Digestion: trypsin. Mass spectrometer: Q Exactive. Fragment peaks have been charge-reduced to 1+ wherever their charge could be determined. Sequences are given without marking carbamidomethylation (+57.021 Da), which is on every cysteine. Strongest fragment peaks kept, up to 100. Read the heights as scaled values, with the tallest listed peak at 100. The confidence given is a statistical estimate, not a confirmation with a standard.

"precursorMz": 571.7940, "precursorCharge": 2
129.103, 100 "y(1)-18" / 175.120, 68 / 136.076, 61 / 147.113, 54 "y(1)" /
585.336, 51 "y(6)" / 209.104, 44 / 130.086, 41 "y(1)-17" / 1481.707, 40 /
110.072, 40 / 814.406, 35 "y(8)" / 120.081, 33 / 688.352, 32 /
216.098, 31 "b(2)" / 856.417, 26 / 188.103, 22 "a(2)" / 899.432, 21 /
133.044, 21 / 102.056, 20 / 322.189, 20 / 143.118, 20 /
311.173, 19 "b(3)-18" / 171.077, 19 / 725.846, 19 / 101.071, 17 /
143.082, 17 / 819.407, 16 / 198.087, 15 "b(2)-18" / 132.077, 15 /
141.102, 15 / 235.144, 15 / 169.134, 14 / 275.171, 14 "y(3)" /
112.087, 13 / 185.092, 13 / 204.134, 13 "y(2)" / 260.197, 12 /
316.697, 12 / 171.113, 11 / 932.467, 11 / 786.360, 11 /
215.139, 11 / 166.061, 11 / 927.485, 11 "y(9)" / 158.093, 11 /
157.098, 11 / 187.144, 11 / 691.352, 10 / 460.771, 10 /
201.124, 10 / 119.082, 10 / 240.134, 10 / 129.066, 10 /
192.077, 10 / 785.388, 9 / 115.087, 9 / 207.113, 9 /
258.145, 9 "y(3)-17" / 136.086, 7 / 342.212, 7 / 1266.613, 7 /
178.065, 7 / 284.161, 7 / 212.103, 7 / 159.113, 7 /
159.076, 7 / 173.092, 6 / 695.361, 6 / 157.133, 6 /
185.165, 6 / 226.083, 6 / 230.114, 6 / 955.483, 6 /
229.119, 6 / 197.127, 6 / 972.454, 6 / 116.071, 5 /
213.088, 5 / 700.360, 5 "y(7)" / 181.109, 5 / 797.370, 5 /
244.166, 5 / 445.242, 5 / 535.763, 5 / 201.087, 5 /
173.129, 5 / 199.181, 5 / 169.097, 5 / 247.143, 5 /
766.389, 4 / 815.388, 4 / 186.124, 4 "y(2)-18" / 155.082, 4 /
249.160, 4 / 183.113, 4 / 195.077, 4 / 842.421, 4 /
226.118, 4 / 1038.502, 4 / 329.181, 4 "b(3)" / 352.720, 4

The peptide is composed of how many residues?
11 residues in total.

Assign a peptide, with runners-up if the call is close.
NTINDPNVAGK (very strong)

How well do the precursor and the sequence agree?
The calculated value is m/z 571.7937, and the resulting error is +0.6 ppm.

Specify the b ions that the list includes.
b2 and b3.

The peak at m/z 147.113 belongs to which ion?
The signal at m/z 147.113 corresponds to y(1), namely the last residue (K), charge 1+.

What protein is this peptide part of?
Heat shock 70 kDa protein 4 (P11145), residues 554 to 564 (not unique: other genes encoding it, 1).